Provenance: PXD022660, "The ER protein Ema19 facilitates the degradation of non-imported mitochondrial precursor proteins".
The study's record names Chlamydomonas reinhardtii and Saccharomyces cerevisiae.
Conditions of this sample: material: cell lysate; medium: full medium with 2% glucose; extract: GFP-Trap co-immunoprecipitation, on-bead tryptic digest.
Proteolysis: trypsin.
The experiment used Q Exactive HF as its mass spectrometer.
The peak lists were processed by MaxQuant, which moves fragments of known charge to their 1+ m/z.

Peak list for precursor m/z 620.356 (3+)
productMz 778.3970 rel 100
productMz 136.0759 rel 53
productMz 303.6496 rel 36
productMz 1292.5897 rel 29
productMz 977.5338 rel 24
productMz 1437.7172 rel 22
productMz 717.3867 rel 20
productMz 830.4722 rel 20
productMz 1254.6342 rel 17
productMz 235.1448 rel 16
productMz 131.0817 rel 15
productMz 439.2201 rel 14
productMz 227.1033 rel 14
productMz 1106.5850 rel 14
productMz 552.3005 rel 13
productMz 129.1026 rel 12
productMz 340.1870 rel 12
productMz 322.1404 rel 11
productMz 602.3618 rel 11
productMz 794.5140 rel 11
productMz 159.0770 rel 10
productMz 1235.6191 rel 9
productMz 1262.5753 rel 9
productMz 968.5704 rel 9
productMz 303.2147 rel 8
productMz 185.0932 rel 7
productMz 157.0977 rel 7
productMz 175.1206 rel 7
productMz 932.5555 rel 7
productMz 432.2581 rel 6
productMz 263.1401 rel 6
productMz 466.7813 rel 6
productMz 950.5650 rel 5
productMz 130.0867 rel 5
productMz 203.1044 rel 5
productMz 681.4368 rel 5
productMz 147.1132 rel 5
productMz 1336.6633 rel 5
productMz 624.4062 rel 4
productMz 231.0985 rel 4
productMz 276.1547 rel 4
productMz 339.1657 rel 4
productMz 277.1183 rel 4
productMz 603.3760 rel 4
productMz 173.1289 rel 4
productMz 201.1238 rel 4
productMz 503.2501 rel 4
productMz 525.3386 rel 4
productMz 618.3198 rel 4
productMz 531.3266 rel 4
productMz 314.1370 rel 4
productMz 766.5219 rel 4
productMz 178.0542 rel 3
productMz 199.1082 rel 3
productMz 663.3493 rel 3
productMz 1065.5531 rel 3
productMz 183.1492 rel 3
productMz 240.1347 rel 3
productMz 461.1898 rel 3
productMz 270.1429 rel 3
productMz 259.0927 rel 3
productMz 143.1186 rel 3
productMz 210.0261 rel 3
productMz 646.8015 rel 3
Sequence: SPIKVVGLSSLPEIYEK
Conf.: 99%
PTMs: none
Molecular formula: C86H143N19O26
Theoretical neutral mass: 1858.0452 Da
Share of listed intensity explained: 49%
Backbone bonds with an ion: 12 of 16
Protein: Alcohol dehydrogenase 2 (ADH2, P00331)
Ion assignments: 129.10 y1-H2O; 130.09 y1-NH3; 136.08 imm(Y); 147.11 y1; 157.10 a2; 173.13 LS-CO internal; 185.09 b2; 199.11 PE-CO internal; 201.12 LS internal; 227.10 PE internal; 276.15 y2; 340.19 LPE internal; 439.22 y3; 503.25 PEIY internal; 525.34 b5; 552.30 y4; 618.32 y11++; 624.41 b6; 681.44 b7; 717.39 y13++; 766.52 a8; 778.40 y6; 794.51 b8; 950.57 b10-H2O; 968.57 b10; 1065.55 y9